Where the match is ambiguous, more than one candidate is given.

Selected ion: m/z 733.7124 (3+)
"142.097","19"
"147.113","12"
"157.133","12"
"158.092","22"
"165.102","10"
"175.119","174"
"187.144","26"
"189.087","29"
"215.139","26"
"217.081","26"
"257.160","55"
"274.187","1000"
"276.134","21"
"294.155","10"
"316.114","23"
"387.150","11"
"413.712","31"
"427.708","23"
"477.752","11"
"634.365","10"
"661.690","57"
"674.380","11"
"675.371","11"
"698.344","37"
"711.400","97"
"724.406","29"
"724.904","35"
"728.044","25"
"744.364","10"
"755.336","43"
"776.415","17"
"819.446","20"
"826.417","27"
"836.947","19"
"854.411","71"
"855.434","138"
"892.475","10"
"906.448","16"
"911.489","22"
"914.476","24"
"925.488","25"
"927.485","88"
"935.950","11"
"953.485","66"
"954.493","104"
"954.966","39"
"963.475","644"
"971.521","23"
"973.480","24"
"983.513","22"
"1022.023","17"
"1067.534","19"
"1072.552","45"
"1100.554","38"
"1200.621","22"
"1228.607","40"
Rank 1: SEGPRNNVVFQPLSREDVR (confident)
Modifications: none
Molecular formula: C93H151N31O31
Calculated monoisotopic mass: 2198.1192 Da
Share of listed intensity explained: 77%
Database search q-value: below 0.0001
Neutral mass: 2198.115 Da
Marked peaks: 175.12 is y1 | 274.19 is y2 | 971.52 is y8 | 836.95 is y14++ | 661.69 is y17+++ | 217.08 is b2 | 755.34 is b7 | 854.41 is b8 | 427.71 is b8++ | 953.49 is b9 | 1100.55 is b10 | 1228.61 is b11 | 963.48 is b17++ | 158.09 is y1-NH3 | 257.16 is y2-NH3 | 744.36 is y6-NH3 | 954.49 is y8-NH3 | 477.75 is y8-NH3++ | 983.51 is y17-NH3++ | 954.97 is b17-NH3++ | 189.09 is a2 | 826.42 is a8 | 925.49 is a9 | 1072.55 is a10 | 728.04 is prec-NH3+++ | 276.13 is internal FQ | 698.34 is internal PLSRED

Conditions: Derived from Equus caballus. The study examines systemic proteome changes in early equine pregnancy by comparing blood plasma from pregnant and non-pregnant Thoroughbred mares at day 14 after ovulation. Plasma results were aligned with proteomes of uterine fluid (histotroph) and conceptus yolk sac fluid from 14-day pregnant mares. Plasma lysed in Na2CO3 with inhibitors, sonicated, urea/thiourea denatured, reduced (DTT), alkylated (iodoacetamide), Lys-C/trypsin digested, lipids precipitated with formic acid, desalted; processed in batches of 12; LC-MS/MS on Orbitrap (Exactive Plus / Exploris 480). The protease used was trypsin. Fragmented by HCD.